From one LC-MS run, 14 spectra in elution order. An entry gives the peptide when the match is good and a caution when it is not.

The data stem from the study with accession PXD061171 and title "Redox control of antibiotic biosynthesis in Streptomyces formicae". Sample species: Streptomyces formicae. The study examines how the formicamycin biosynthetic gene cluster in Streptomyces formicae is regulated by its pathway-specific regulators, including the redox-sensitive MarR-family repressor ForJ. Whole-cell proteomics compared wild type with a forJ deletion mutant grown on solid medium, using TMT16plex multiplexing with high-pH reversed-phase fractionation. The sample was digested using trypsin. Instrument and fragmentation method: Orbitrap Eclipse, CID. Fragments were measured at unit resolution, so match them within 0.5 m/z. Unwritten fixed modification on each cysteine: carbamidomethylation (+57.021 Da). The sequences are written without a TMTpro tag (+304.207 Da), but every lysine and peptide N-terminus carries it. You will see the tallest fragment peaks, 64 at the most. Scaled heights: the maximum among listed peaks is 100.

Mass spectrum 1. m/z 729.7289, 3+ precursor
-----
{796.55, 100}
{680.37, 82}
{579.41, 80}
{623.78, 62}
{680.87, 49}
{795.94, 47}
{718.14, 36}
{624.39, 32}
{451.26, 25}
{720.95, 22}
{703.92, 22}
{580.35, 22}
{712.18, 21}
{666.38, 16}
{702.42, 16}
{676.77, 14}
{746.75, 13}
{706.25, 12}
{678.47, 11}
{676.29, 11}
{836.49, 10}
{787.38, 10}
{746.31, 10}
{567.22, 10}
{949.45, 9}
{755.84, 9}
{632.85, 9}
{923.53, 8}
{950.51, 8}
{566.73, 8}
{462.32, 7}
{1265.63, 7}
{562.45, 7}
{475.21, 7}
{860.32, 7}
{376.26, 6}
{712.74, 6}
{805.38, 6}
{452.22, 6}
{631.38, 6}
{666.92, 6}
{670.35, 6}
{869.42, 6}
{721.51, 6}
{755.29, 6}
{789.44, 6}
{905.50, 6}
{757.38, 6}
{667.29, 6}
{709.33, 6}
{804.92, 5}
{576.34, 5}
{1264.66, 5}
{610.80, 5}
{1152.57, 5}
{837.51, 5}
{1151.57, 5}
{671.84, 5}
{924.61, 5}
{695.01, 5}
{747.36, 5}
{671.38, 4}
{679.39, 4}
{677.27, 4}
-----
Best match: AATSAGDAN[Deamidated]SLSGTVQK (high, 95%)
PTMs: deamidation on N9 | Formula: C79[13C]14H157N21[15N]4O34 | Intensity explained: 44% | Bonds covered: 9 of 16 | Residues the ladder does not order: A2-A5, G6-A8, N9-S10, G13-T14
Assignments: 376.26 -> b(1), 451.26 -> y(1), 452.22 -> y(1) M+1, 462.32 -> y(6) 2+, 475.21 -> b(8) 2+, 567.22 -> b(10)-H2O 2+, 576.34 -> b(10) 2+, 579.41 -> y(2), 580.35 -> y(2) M+1, 623.78 -> b(11)-H2O 2+, 632.85 -> b(11) 2+, 676.77 -> b(12) 2+, 678.47 -> y(3), 679.39 -> y(3) M+1, 703.92 -> y(11)-H2O 2+, 706.25 -> b(5), 746.31 -> b(14)-H2O 2+, 755.84 -> b(14) 2+, 795.94 -> b(15)-H2O 2+, 804.92 -> b(15) 2+, 836.49 -> y(5), 837.51 -> y(5) M+1, 905.50 -> y(6)-H2O, 923.53 -> y(6), 924.61 -> y(6) M+1, 949.45 -> b(8), 1151.57 -> b(10), 1264.66 -> b(11)

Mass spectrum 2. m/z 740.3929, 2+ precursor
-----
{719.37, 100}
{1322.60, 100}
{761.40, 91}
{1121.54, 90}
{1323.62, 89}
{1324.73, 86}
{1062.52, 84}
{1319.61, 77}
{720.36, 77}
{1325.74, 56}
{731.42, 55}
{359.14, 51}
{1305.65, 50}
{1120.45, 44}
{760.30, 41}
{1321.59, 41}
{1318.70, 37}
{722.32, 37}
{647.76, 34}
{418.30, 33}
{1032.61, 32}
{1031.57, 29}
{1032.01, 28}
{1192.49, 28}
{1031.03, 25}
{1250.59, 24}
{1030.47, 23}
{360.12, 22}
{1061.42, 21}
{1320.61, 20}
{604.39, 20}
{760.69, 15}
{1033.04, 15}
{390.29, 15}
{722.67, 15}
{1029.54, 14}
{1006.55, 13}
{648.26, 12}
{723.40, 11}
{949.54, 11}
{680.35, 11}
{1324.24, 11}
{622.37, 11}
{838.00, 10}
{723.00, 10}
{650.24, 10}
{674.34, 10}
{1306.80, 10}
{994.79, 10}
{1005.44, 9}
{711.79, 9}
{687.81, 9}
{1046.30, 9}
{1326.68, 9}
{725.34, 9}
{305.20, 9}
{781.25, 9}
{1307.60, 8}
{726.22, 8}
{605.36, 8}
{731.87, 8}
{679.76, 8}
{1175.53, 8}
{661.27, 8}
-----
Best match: LGEDSAQ[Deamidated]DALR (moderate, 80%); LGEDSAQDALR picked at isotope +1 (very low, 10%)
Either deamidation, or the instrument picked a heavier isotope.
Assignments, taking the likeliest candidate: 359.14 -> y(3), 390.29 -> a(1), 418.30 -> b(1), 604.39 -> b(3), 605.36 -> b(3) M+1, 674.34 -> y(6), 719.37 -> b(4), 731.42 -> precursor-H2O 2+, 761.40 -> y(7), 1005.44 -> y(9), 1006.55 -> b(7), 1062.52 -> y(10), 1121.54 -> b(8), 1175.53 -> b(9)-NH3, 1192.49 -> b(9), 1305.65 -> b(10), 1306.80 -> b(10) M+1

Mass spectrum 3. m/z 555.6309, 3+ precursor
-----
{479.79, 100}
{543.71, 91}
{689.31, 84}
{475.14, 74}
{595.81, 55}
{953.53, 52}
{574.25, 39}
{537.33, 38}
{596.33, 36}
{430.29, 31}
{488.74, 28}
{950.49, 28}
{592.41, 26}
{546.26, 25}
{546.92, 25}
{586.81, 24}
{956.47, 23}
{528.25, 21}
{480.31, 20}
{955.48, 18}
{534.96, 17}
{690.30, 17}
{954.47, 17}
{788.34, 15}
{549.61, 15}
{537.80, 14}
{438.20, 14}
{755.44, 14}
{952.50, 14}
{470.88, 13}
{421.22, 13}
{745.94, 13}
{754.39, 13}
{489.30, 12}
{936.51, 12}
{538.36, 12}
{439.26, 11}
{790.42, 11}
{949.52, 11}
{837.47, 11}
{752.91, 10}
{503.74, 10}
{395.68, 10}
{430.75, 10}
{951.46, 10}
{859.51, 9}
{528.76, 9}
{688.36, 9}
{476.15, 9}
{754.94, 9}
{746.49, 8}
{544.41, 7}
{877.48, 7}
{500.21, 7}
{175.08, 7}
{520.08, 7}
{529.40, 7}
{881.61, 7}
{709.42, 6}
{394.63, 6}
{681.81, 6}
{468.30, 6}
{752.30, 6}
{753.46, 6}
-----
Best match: LSSPTSVDVN[Deamidated]GQR (high, 90%); LSSPTSVDVNGQ[Deamidated]R (very low, 5%)
Localization is not certain.
PTMs: deamidation on N10 | Formula: C63[13C]7H118N18[15N]2O26 | Intensity explained: 50% | Bonds covered: 8 of 12 | Residues the ladder does not order: L1-S3, P4-T5, N10-G11
Assignments, taking the likeliest candidate: 175.08 -> y(1), 394.63 -> y(7) 2+, 430.29 -> b(6)-H2O 2+, 438.20 -> y(8) 2+, 475.14 -> y(4), 476.15 -> y(4) M+1, 479.79 -> b(7)-H2O 2+ or y(9)-H2O 2+, 488.74 -> y(9) 2+ or b(7) 2+, 537.33 -> y(10) 2+, 546.26 -> b(8) 2+, 549.61 -> precursor-H2O 3+, 574.25 -> y(5), 586.81 -> b(9)-H2O 2+, 592.41 -> b(3), 595.81 -> b(9) 2+, 681.81 -> b(11) 2+, 689.31 -> y(6), 690.30 -> y(6) M+1, 745.94 -> b(12) 2+, 788.34 -> y(7), 790.42 -> b(5), 877.48 -> b(6)

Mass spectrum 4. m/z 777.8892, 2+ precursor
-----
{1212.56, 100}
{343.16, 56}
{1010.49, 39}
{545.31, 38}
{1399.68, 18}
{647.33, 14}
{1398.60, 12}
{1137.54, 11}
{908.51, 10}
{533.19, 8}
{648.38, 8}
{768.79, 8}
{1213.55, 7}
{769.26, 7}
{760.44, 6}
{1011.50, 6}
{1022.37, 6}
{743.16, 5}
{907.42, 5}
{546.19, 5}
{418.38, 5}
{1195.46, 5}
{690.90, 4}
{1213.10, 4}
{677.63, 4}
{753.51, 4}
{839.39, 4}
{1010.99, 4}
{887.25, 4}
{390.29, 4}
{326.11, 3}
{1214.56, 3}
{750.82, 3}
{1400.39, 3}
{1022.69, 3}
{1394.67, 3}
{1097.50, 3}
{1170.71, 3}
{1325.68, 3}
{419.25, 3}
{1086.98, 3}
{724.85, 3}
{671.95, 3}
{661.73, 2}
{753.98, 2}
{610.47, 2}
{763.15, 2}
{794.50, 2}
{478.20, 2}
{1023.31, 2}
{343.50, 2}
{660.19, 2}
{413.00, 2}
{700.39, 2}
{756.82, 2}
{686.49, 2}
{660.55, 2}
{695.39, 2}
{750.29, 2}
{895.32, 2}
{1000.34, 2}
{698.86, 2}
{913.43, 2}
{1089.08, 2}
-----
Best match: INDFTN[Deamidated]SDPAR (very high, 99%)
PTMs: deamidation on N6 | Formula: C60[13C]7H104N16[15N]2O24 | Intensity explained: 60% | Bonds covered: 6 of 10 | Residues the ladder does not order: N2-D3, T5-N6, P9-R11
Assignments: 326.11 -> y(3)-NH3, 343.16 -> y(3), 390.29 -> a(1), 418.38 -> b(1), 545.31 -> y(5), 546.19 -> y(5) M+1, 647.33 -> b(3), 794.50 -> b(4), 908.51 -> y(8), 1010.49 -> b(6), 1097.50 -> b(7), 1137.54 -> y(10), 1195.46 -> b(8)-NH3, 1212.56 -> b(8)

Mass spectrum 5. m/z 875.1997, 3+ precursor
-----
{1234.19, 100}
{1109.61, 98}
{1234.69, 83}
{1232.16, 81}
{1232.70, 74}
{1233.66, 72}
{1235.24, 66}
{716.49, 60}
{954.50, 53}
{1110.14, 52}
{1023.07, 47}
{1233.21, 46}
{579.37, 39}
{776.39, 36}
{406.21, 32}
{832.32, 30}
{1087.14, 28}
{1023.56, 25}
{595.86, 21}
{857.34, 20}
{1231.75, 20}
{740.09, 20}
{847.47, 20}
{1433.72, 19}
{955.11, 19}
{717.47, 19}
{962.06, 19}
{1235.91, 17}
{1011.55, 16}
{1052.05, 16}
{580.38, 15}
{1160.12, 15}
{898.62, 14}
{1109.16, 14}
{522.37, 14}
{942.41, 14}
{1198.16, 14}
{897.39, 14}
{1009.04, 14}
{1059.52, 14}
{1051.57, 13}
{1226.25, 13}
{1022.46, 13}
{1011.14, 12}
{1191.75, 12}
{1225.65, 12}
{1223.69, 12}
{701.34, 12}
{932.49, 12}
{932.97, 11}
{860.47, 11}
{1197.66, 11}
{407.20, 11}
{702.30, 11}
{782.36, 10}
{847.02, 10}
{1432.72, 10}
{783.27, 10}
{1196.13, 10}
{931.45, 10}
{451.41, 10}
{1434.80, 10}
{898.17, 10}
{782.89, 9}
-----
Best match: TPVVGKPLYETLHGAK picked at isotope +1 (very high, 99%)
PTMs: only the fixed ones | Formula: C103[13C]21H203N23[15N]6O31 | Intensity explained: 34% | Bonds covered: 12 of 15 | Residues the ladder does not order: P2-V3, P7-Y9
Assignments: 406.21 -> b(1), 407.20 -> b(1) M+1, 451.41 -> y(1), 522.37 -> y(2), 579.37 -> y(3), 580.38 -> y(3) M+1, 595.86 -> b(6) 2+, 716.49 -> y(4), 717.47 -> y(4) M+1, 740.09 -> y(15) 3+, 782.36 -> b(9) 2+, 847.47 -> b(10) 2+, 897.39 -> b(11) 2+, 932.97 -> y(11) 2+, 954.50 -> b(12) 2+, 962.06 -> y(12) 2+, 1011.55 -> y(13) 2+, 1023.07 -> b(13) 2+, 1051.57 -> b(14) 2+ or y(14)-H2O 2+, 1059.52 -> y(7), 1109.61 -> y(15) 2+, 1432.72 -> y(10)

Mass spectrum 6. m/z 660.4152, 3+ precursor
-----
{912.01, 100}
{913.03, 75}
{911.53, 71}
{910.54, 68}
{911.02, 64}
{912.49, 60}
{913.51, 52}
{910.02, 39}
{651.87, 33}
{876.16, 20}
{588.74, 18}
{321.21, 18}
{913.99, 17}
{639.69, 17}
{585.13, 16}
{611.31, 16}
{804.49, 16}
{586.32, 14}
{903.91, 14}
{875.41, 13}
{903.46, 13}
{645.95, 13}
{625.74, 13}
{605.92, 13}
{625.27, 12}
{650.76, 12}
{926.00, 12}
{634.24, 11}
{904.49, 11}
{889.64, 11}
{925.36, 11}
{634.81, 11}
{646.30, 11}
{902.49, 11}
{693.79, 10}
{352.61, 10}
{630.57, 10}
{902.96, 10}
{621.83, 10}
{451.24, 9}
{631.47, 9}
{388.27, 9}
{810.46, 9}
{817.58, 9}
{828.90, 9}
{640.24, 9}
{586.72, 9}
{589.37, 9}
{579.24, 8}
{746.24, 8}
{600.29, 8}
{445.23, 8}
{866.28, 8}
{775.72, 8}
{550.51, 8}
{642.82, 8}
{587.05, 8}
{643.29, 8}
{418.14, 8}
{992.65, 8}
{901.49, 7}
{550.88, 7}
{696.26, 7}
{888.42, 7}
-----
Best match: GTIQAIVSSPLKR picked at isotope +1 (very low, 35%)
Assignments: 445.23 -> b(2)-H2O or b(6) 2+, 589.37 -> y(2)-H2O, 817.58 -> y(4), 888.42 -> b(6), 902.49 -> b(12) 2+

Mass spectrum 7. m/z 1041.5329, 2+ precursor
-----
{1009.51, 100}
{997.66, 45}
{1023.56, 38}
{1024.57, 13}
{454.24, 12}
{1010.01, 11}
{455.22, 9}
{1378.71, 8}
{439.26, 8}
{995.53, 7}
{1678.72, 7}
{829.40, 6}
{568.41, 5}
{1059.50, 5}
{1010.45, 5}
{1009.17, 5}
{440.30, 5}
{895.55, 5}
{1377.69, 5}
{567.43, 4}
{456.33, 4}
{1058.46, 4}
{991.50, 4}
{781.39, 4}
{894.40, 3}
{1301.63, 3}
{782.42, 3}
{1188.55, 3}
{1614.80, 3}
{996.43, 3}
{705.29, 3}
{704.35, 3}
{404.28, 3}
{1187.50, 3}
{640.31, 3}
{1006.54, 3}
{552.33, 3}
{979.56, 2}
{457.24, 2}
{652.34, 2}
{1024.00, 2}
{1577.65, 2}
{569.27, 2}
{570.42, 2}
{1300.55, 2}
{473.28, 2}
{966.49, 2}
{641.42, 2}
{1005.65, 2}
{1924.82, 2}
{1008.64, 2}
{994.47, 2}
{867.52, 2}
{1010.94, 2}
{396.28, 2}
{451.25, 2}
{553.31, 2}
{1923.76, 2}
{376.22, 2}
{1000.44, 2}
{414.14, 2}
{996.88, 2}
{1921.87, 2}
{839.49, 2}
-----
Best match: VTFEIEPAGEPEM[Oxidation]GVR picked at isotope +1 (moderate, 75%)
Assignments: 376.22 -> a(1), 404.28 -> b(1), 652.34 -> b(3), 704.35 -> y(6), 781.39 -> b(4), 894.40 -> b(5), 995.53 -> a(6), 1005.65 -> b(6)-H2O, 1006.54 -> b(6)-NH3, 1023.56 -> b(6), 1058.46 -> y(10), 1187.50 -> y(11), 1300.55 -> y(12), 1377.69 -> b(10)

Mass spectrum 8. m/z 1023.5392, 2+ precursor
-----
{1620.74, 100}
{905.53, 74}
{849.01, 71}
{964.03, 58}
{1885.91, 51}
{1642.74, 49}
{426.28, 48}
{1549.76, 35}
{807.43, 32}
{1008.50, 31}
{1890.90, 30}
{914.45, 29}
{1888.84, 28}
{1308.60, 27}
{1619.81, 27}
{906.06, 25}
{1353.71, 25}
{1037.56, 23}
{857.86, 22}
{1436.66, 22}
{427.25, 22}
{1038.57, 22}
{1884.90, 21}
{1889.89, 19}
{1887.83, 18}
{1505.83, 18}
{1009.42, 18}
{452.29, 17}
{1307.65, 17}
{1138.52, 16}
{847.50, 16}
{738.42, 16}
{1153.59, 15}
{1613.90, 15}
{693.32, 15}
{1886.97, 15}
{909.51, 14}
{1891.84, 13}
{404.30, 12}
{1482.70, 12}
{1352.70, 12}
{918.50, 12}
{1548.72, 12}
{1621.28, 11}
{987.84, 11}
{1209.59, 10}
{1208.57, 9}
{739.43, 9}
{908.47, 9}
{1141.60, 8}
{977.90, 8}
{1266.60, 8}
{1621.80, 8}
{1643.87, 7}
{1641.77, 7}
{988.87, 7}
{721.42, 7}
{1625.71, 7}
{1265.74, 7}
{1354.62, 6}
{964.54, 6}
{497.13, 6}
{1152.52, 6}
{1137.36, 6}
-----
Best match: VCESLDEAVQ[Deamidated]LAPPGR (moderate, 65%); VCESLDEAVQLAPPGR picked at isotope +1 (very low, 25%)
Either deamidation, or the instrument picked a heavier isotope.
Assignments, taking the likeliest candidate: 404.30 -> b(1), 426.28 -> y(4), 497.13 -> y(5), 693.32 -> b(3), 721.42 -> y(7)-H2O, 739.43 -> y(7), 909.51 -> y(9), 1008.50 -> b(6), 1009.42 -> b(6) M+1, 1038.57 -> y(10), 1137.36 -> b(7), 1153.59 -> y(11), 1208.57 -> b(8), 1266.60 -> y(12), 1307.65 -> b(9), 1353.71 -> y(13), 1354.62 -> y(13) M+1, 1436.66 -> b(10), 1482.70 -> y(14), 1549.76 -> b(11), 1620.74 -> b(12), 1625.71 -> y(15)-NH3, 1642.74 -> y(15), 1643.87 -> y(15) M+1

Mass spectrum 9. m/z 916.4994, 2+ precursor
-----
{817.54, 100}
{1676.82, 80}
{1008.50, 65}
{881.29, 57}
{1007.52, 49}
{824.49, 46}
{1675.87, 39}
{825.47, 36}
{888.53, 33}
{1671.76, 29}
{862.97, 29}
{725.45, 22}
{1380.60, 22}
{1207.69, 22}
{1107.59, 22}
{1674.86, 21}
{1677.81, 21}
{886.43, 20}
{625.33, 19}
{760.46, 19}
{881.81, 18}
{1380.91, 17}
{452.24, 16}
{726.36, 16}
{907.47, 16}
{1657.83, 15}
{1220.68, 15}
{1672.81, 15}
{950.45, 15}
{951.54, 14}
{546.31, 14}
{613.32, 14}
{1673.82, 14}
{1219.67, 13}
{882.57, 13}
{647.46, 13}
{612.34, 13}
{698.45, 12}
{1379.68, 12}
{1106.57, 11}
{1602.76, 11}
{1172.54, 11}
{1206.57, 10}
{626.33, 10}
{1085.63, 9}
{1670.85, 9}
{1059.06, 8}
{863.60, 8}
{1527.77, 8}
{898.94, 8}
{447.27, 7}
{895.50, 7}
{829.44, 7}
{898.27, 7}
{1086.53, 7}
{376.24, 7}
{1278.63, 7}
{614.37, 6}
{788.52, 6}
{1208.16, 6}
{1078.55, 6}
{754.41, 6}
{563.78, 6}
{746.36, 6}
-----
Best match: FCLVGPVEAHIER picked at isotope +1 (very high, 99%)
PTMs: only the fixed ones | Formula: C76[13C]7H132N20[15N]2O22S | Intensity explained: 27% | Bonds covered: 9 of 12 | Residues the ladder does not order: P6-V7, A9-I11
Assignments: 452.24 -> b(1), 612.34 -> b(2), 625.33 -> y(5), 626.33 -> y(5) M+1, 725.45 -> b(3), 754.41 -> y(6), 824.49 -> b(4), 829.44 -> b(12) 2+, 863.60 -> b(5)-H2O, 881.29 -> b(5), 950.45 -> y(8), 1007.52 -> y(9), 1106.57 -> y(10), 1206.57 -> b(8), 1219.67 -> y(11), 1379.68 -> y(12), 1527.77 -> b(11)

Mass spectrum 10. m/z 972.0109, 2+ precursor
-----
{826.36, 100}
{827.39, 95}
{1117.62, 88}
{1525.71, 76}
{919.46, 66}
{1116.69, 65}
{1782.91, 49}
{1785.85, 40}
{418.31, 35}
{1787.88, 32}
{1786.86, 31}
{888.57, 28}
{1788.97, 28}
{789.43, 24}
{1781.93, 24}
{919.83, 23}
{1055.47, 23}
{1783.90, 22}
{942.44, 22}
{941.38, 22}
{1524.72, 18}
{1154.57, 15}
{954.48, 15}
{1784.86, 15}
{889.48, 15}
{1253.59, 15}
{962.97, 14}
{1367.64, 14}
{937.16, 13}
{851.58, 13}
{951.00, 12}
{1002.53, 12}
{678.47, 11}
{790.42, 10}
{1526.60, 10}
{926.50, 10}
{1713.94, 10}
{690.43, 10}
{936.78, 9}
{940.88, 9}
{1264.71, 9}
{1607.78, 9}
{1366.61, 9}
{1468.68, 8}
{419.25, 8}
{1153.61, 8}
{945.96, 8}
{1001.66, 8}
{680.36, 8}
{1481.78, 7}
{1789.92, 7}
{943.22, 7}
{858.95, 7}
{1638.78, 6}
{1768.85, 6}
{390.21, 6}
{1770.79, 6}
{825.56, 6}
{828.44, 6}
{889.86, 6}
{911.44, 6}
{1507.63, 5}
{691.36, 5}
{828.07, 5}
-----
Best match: IGTN[Deamidated]VVLDFGCWTR (high, 90%)
PTMs: deamidation on N4 | Formula: C81[13C]7H136N20[15N]2O25S | Intensity explained: 35% | Bonds covered: 11 of 13 | Residues the ladder does not order: G10-C11, W12-T13
Assignments: 390.21 -> a(1), 418.31 -> b(1), 419.25 -> b(1) M+1, 691.36 -> b(4), 790.42 -> b(5), 826.36 -> y(6), 889.48 -> b(6), 941.38 -> y(7), 962.97 -> precursor-H2O 2+, 1002.53 -> b(7), 1117.62 -> b(8), 1153.61 -> y(9), 1264.71 -> b(9), 1367.64 -> y(11), 1468.68 -> y(12), 1481.78 -> b(11), 1507.63 -> y(13)-H2O, 1525.71 -> y(13), 1526.60 -> y(13) M+1, 1768.85 -> b(13)

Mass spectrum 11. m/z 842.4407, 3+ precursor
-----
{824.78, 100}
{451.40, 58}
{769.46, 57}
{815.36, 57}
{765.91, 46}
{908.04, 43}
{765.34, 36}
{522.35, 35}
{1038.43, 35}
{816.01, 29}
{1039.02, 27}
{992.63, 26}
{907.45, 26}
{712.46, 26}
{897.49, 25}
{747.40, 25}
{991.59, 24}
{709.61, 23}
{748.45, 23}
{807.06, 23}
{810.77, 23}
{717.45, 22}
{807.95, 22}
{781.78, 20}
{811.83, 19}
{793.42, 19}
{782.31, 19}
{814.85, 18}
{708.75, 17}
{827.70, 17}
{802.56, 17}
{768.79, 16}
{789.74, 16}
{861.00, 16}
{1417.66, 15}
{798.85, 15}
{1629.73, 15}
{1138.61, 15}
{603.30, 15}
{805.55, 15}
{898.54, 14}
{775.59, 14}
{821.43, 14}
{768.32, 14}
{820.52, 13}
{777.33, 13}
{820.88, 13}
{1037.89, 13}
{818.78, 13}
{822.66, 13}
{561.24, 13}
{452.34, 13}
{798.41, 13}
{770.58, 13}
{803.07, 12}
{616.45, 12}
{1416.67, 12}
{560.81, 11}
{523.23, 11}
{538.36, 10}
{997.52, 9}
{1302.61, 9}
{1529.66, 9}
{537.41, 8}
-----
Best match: QAVGDDTFYDIVQGW[Trp->Kynurenin]AK (high, 90%)
PTMs: oxidation to kynurenine on W15 | Formula: C102[13C]14H175N23[15N]4O35 | Intensity explained: 40% | Bonds covered: 12 of 16 | Residues the ladder does not order: Q1-V3, G4-D5, Y9-D10
Assignments: 451.40 -> y(1), 452.34 -> y(1) M+1, 522.35 -> y(2), 523.23 -> y(2) M+1, 560.81 -> b(8)-H2O 2+, 603.30 -> b(3), 708.75 -> b(10) 2+, 712.46 -> y(3), 747.40 -> a(5), 765.34 -> b(11) 2+, 769.46 -> y(4), 770.58 -> y(4) M+1, 775.59 -> b(5), 815.36 -> b(12) 2+, 818.78 -> y(11) 2+, 897.49 -> y(5), 898.54 -> y(5) M+1, 907.45 -> b(14) 2+, 991.59 -> b(7), 1038.43 -> b(16) 2+, 1138.61 -> b(8), 1416.67 -> b(10), 1529.66 -> b(11)

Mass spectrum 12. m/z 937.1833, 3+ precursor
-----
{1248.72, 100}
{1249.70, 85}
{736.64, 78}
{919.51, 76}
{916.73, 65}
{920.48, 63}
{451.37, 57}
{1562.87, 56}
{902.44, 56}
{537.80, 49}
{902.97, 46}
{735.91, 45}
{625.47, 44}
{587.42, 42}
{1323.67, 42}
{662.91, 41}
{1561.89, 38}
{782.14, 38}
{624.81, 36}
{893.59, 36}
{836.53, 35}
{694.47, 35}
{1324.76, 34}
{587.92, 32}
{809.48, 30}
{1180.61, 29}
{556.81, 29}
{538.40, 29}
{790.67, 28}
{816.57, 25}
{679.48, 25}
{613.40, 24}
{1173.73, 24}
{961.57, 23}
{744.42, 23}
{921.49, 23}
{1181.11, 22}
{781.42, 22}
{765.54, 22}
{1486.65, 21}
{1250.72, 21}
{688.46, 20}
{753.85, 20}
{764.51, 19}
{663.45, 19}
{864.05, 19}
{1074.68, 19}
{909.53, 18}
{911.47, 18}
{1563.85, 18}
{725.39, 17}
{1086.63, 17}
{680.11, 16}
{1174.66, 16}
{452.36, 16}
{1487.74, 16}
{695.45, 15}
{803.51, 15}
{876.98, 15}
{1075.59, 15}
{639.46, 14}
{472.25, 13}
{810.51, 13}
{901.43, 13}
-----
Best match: AVNVSWIVDCLPTIQDGWK (moderate, 80%)
Assignments: 451.37 -> y(1), 452.36 -> y(1) M+1, 688.46 -> b(4), 694.47 -> y(3), 695.45 -> y(3) M+1, 781.42 -> b(11) 2+, 809.48 -> y(4), 810.51 -> y(4) M+1, 961.57 -> b(6), 1074.68 -> b(7), 1075.59 -> b(7) M+1, 1173.73 -> b(8), 1174.66 -> b(8) M+1, 1248.72 -> y(8), 1249.70 -> y(8) M+1, 1561.89 -> b(11)

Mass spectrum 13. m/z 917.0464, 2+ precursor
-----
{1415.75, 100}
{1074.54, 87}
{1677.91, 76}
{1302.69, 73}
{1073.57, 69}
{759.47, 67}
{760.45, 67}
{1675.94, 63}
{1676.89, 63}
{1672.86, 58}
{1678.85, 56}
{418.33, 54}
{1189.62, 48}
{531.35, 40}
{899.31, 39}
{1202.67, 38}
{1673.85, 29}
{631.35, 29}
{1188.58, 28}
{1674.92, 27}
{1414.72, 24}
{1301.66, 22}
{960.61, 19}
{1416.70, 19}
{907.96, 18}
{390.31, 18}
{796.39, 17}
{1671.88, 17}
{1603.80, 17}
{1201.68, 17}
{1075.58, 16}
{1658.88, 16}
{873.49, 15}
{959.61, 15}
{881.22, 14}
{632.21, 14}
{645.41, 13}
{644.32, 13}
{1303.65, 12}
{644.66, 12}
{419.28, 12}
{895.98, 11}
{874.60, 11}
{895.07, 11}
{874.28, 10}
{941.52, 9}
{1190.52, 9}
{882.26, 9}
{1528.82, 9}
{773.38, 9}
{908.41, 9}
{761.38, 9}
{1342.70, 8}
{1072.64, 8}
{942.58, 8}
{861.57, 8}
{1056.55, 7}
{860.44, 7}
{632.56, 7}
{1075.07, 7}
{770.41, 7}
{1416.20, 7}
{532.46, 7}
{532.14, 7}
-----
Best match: LLLDTVLESAQGLR picked at isotope +1 (very high, 99%)
PTMs: only the fixed ones | Formula: C75[13C]7H143N19[15N]2O25 | Intensity explained: 28% | Bonds covered: 8 of 13 | Residues the ladder does not order: S9-R14
Assignments: 390.31 -> a(1), 418.33 -> b(1), 419.28 -> b(1) M+1, 531.35 -> b(2), 631.35 -> y(6), 632.21 -> y(6) M+1, 644.32 -> b(3), 759.47 -> b(4), 860.44 -> b(5), 873.49 -> y(8), 941.52 -> b(6)-H2O, 959.61 -> b(6), 1056.55 -> y(10)-NH3, 1072.64 -> b(7), 1073.57 -> y(10), 1188.58 -> y(11), 1201.68 -> b(8), 1301.66 -> y(12), 1414.72 -> y(13)

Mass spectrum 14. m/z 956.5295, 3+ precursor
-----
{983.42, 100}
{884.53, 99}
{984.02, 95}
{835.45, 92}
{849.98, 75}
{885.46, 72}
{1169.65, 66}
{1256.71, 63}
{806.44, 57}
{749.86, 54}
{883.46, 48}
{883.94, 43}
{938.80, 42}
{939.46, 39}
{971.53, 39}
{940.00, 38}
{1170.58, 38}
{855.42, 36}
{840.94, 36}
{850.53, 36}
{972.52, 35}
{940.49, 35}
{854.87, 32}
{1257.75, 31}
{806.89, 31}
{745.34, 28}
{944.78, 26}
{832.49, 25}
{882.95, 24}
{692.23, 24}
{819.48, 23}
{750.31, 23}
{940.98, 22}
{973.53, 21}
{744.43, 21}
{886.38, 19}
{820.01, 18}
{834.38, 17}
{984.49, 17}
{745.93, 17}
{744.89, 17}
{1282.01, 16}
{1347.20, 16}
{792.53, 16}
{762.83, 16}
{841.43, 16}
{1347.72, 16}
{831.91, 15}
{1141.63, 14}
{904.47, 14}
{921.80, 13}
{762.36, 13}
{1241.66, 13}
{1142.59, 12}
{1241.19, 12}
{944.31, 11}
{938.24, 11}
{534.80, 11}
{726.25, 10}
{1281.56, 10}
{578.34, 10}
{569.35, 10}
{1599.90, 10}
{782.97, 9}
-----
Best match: EIHTIAVSLDDISPVLTATAELVR (high, 90%)
PTMs: only the fixed ones | Formula: C121[13C]7H216N30[15N]2O41 | Intensity explained: 24% | Bonds covered: 9 of 23 | Residues the ladder does not order: E1-V7, P14-T19, A20-E21, L22-V23
Assignments: 534.80 -> b(7) 2+, 569.35 -> y(5)-H2O or b(8)-H2O 2+, 578.34 -> b(8) 2+, 749.86 -> b(11) 2+, 806.44 -> b(12) 2+, 849.98 -> b(13) 2+, 1141.63 -> b(19) 2+, 1169.65 -> y(11), 1170.58 -> y(11) M+1, 1241.66 -> b(21) 2+, 1256.71 -> y(12), 1257.75 -> y(12) M+1, 1347.20 -> b(23) 2+, 1599.90 -> y(15)